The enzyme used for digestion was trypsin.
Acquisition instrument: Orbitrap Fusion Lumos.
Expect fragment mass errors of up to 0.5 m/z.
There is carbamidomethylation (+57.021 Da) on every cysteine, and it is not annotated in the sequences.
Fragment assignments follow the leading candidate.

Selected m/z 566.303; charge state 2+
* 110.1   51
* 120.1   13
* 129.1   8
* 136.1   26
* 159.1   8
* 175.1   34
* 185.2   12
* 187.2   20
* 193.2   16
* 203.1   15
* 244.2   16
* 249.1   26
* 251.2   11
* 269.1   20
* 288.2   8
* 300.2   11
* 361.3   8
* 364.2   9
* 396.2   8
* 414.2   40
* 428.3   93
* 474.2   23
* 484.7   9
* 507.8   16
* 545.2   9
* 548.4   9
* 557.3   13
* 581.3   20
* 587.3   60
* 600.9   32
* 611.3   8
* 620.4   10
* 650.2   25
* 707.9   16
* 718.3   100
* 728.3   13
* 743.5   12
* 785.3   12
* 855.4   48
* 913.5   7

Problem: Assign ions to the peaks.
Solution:
y(6): 718.3
y(7) 2+: 428.3
y(5): 587.3
imm. H: 110.1
y(7): 855.4
b(3): 414.2
y(1): 175.1
a(2): 249.1
y(4): 474.2
prec-H2O 2+: 557.3
y(8) 2+: 484.7
b(4): 545.2
y(3): 361.3
b(3)-H2O: 396.2

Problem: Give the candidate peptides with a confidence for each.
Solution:
- YLHMLLADR, almost certain, 99%

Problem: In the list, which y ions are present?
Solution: y1, y3, y4, y5, y6, y7 and y8.

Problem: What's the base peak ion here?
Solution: The ion y(6) gives the peak at m/z 718.3; it corresponds to the last 6 residues (MLLADR), charge 1+.

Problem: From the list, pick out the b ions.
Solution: b3 and b4.